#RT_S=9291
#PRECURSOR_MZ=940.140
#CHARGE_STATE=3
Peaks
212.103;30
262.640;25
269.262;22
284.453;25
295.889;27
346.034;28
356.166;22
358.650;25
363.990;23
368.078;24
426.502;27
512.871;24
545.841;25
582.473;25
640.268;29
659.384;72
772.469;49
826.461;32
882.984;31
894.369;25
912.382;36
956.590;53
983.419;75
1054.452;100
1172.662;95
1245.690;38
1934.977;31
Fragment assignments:
659.384 y6
772.469 y7
956.590 y9
1172.662 y11
882.984 y17^2+
640.268 b6
912.382 b9
983.419 b10
1054.452 b11
894.369 b9-H2O
212.103 internal PN
Hits:
- SASHEQNSAAAPNGPNLSEALISLGNLR | high, 90%
PTMs: none
Chemical formula: C117H192N38O43
Calculated mass: 2817.4005 Da
From protein: Alanine racemase (alr, Q8KB67)

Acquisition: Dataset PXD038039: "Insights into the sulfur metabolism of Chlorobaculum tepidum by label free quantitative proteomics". The specimen is from Chlorobaculum tepidum TLS. Recorded for this sample: material: whole cell lysate; time: 40 hours post incubation. Peptides were produced with trypsin as the protease. Fragmentation was carried out by HCD.